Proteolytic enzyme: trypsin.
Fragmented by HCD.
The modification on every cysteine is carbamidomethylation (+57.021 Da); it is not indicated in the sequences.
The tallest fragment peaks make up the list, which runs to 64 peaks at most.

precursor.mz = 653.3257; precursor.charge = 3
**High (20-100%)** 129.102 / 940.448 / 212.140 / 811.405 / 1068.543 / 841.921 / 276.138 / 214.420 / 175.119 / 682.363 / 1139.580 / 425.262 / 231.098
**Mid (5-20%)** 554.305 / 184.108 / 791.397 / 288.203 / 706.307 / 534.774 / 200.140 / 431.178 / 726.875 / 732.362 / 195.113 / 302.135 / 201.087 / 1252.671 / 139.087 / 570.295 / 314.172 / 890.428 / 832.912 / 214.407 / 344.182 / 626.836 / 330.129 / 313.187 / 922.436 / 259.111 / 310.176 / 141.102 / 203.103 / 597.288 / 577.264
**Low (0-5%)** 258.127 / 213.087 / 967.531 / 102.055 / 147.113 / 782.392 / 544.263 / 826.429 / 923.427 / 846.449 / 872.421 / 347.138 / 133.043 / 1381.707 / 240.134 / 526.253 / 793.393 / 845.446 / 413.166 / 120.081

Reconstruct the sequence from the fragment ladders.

The precursor m/z of 653.3257 at charge 3+ translates to a neutral mass of 1956.955 Da.

y series, C-terminal residue first, counted from water plus a proton (19.018):
y1 175.119: +156.101 = R
y2 288.203: +113.084 = L/I
y3 425.262: +137.059 = H
y4 554.305: +129.043 = E
y5 682.363: +128.058 = Q
y6 811.405: +129.042 = E
y7 940.448: +129.043 = E
y8 1068.543: +128.095 = K
y9 1139.580: +71.037 = A
y10 1252.671: +113.091 = L/I
y11 1381.707: +129.036 = E
From the final y ion to the whole peptide (MH+): 576.26 = a stretch that the mass alone does not identify

b-ion series, N-terminus onward, starting at 1.007 (a proton):
b2 276.138: +275.131 = perhaps F + Q, or K + M(+15.99) (order unknown)
b? 577.264: +301.126 = perhaps D + W (order unknown)
b? 706.307: +129.043 = E
b? 890.428: +184.121 = perhaps A + L/I (order unknown)

So far the sequence reads [gap 275.131][gap 301.126]ELAKEEQEHLR, with masses in place of the unread parts. L stands for leucine or isoleucine, which have the same mass.

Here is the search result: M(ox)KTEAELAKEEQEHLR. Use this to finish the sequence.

275.131 = M(ox)K (calculated 275.130)
301.126 = TEA (calculated 301.127)
Total: 1956.957 Da calculated, 1956.955 Da from the precursor.

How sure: 99%
Ions assigned: imm. E (102.055), y1 (175.119), internal AK (200.140), internal EA (201.087), internal TE-CO (203.103), b2-CH4SO (212.140), internal TE-H2O (213.087), internal TE (231.098), b2-H2O (258.127), b2-NH3 (259.111), b2 (276.138), y2 (288.203), internal TEA (302.135), b3-CH4SO (313.187), internal AEL (314.172), internal EAE (330.129), y3 (425.262), internal TEAE (431.178), y8^2 (534.774), y4 (554.305), y9^2 (570.295), b5 (577.264), y10^2 (626.836), y5 (682.363), b6 (706.307), y12^2 (726.875), y13-H2O^2 (782.392), y13^2 (791.397), y6-H2O (793.393), y6 (811.405), b8-CH4SO (826.429), y14-H2O^2 (832.912), y14^2 (841.921), b8-H2O (872.421), b8 (890.428), y7-H2O (922.436), y7-NH3 (923.427), y7 (940.448), y8 (1068.543), y9 (1139.580), y10 (1252.671), y11 (1381.707)